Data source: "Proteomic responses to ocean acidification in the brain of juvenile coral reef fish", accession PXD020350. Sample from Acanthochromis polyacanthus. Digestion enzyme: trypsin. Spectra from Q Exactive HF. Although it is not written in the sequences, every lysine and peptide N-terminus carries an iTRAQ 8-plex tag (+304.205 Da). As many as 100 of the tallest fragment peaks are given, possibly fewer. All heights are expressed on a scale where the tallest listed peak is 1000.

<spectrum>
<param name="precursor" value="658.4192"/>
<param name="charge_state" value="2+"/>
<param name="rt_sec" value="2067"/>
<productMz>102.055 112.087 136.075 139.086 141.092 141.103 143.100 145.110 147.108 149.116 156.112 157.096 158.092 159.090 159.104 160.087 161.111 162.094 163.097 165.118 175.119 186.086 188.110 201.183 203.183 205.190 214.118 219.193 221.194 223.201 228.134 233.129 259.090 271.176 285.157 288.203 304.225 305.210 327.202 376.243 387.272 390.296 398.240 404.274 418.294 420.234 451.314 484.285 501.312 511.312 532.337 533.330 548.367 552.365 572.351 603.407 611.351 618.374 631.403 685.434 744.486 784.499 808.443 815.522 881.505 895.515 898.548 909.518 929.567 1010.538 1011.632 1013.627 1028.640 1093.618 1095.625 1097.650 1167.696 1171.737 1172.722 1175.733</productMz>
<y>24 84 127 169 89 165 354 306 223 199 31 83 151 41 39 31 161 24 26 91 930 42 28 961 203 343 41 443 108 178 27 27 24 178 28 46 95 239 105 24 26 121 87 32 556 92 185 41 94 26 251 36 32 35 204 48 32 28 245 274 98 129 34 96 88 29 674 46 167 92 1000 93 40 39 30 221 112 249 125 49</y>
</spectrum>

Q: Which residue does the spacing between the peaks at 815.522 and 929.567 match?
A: The difference is 114.045, which corresponds to asparagine (N), residue mass 114.043.

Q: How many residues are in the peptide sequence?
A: Residues: 9.

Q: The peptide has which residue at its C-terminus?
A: Arginine, symbol R.

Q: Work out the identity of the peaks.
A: y1 (175.12), y2 (288.20), y3 (387.27), y4 (501.31), y5 (572.35), y6 (685.43), y7 (784.50), y8 (898.55), b1 (418.29), b2 (532.34), b3 (631.40), b4 (744.49), b5 (815.52), b6 (929.57), b7 (1028.64), y1-NH3 (158.09), y2-NH3 (271.18), y4-NH3 (484.29), y8-NH3 (881.51), a1 (390.30), a3 (603.41), int. AN (186.09), int. NV (214.12), int. ANV (285.16), int. NVL (327.20), int. NVLA (398.24), Imm-R-NH3 (112.09), whole tag (305.21)

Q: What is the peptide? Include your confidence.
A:
1. LNVLANVIR	0.99

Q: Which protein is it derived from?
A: 2-oxoglutarate dehydrogenase complex component E1 (A0A3Q1G992), residues 321 to 329 (not unique: other genes encoding it, 3).